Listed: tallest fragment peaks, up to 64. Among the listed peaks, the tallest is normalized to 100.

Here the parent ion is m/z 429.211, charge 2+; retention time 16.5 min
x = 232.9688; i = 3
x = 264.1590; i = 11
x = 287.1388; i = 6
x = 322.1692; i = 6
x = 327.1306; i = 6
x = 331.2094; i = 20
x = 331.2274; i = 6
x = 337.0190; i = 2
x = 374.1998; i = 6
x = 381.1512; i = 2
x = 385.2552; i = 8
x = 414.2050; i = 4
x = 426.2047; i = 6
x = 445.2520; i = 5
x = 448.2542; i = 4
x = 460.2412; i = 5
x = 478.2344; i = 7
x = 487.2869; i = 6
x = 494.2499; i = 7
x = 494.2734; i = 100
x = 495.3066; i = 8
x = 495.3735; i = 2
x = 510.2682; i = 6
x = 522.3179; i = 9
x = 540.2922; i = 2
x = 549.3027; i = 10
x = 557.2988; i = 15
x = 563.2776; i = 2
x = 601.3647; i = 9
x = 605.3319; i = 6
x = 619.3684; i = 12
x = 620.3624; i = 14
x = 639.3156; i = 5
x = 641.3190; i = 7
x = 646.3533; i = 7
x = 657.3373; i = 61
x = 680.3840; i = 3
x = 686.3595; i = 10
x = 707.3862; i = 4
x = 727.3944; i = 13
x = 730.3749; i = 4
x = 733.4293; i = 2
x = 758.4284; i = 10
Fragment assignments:
| m/z | ion |
|---|---|
| 494.27 | y4 |
| 657.34 | y5 |
| 331.21 | y3 |
| 426.20 | internal-YYV |
Proposed peptides:
* EAYYVGR - 0.85
Modified residues: none
Formula: C39H56N10O12
Calculated monoisotopic mass: 856.4079 Da
From protein: Replicative DNA helicase (CCNA_01737, A0A0H3C7A8)
Taxon: Caulobacter vibrioides
Stretches of unproven order: E1-A2, V5-R7

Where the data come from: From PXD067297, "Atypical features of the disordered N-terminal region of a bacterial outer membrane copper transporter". The material is from Caulobacter vibrioides NA1000. Conditions of this sample: strain: NA1000; medium: PYE. Protease used: trypsin. Tandem mass spectra were obtained on timsTOF Pro.